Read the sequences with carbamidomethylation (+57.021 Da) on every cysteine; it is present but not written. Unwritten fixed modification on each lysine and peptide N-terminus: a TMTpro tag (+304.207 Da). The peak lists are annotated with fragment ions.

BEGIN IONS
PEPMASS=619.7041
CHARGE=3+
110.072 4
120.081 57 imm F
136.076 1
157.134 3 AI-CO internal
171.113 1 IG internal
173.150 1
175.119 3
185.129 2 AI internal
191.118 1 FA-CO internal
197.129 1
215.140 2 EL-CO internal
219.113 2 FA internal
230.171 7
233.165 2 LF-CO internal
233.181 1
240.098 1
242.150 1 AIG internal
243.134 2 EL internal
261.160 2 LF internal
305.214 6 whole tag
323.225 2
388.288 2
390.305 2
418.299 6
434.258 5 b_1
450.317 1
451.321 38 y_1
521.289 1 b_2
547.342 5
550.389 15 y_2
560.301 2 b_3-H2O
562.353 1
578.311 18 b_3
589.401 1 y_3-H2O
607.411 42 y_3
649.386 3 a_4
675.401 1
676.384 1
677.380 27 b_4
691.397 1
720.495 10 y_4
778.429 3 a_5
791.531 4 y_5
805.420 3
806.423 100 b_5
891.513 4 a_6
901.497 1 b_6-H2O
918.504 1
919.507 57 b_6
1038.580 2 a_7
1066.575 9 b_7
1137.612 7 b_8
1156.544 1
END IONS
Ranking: {"ESGVELFAIGVK": "99%"}
Elemental formula: C73[13C]14H143N15[15N]4O24 | Theoretical neutral mass: 1856.0904 Da | Precursor error: +0.0 ppm | Matched intensity: 90% | Cleavages seen: 11 of 11 | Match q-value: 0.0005 | Species: Homo sapiens | Residues the ladder does not order: none

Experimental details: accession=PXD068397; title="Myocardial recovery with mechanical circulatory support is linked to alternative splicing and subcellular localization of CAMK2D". Sample species: Homo sapiens. Digestion protease: trypsin. Spectra from Q Exactive HF-X. Where isotope peaks gave a fragment's charge, it was converted to its singly charged m/z.